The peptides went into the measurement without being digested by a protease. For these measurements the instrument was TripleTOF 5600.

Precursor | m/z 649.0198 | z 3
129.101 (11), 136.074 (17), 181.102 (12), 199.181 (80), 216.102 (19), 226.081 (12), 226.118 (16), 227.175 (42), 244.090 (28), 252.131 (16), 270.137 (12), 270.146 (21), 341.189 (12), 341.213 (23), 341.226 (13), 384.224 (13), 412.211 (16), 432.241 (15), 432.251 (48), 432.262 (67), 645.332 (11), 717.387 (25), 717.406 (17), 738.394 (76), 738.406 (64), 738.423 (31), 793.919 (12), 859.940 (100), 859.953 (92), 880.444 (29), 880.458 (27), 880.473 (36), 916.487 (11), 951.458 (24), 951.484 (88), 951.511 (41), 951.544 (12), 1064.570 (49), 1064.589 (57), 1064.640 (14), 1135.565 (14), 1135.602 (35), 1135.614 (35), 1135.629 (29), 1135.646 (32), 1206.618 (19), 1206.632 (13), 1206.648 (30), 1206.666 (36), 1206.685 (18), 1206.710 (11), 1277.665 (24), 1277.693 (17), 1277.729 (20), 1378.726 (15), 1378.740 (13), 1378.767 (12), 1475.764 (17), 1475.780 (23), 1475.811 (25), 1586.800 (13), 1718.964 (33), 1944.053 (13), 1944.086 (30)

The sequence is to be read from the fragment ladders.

The precursor appears at m/z 649.0198 with charge 3+; its neutral mass is 1944.038 Da.

y series from the C-terminal end, starting value H2O + H+ (19.018):
y(n) 432.262: +413.244 = residues left unassigned
y(n) 717.387: +285.125 = tentatively E + R, order unknown
y(n) 880.458: +163.071 = Y
y(n) 951.484: +71.026 = A
y(n) 1064.570: +113.086 = L/I
y(n) 1135.614: +71.044 = A
y(n) 1206.648: +71.034 = A
y(n) 1277.693: +71.045 = A
y(n) 1378.726: +101.033 = T
y(n) 1475.780: +97.054 = P
Last y -> MH+ (whole peptide): 469.26 = residues left unassigned

b-ion ladder, read starting at the N-terminus, from a single proton (1.007):
b2 227.175: +226.168 = tentatively L/I + L/I
b3 341.213: +114.038 = N

Between the cleavages of b 341.213 and y 1475.780, by the precursor mass: 129.06 = E

Combined: (226.168 Da)NEPTAAALAY(285.125 Da)(413.244 Da). These steps give only the mass of each gap. Any L could be I.

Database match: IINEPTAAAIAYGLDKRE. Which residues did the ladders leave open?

II accounts for the 226.168 gap (calc. 226.168).
GLD accounts for the 285.125 gap (calc. 285.132).
KRE accounts for the 413.244 gap (calc. 413.239).
Whole peptide: calculated 1944.032 Da, measured 1944.038.

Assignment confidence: confident
Peak annotations: 136.074 immonium Y, 199.181 a2, 226.081 NE-18 internal, 227.175 b2, 244.090 NE internal, 270.146 PTA internal, 341.213 b3, 432.262 y3, 717.387 y6, 738.394 y14(2+), 793.919 y15-18(2+), 859.940 y16(2+), 880.458 y7, 916.487 y17(2+), 951.484 y8, 1064.570 y9, 1135.614 y10, 1206.648 y11, 1277.693 y12, 1378.726 y13, 1475.780 y14, 1586.800 y15-18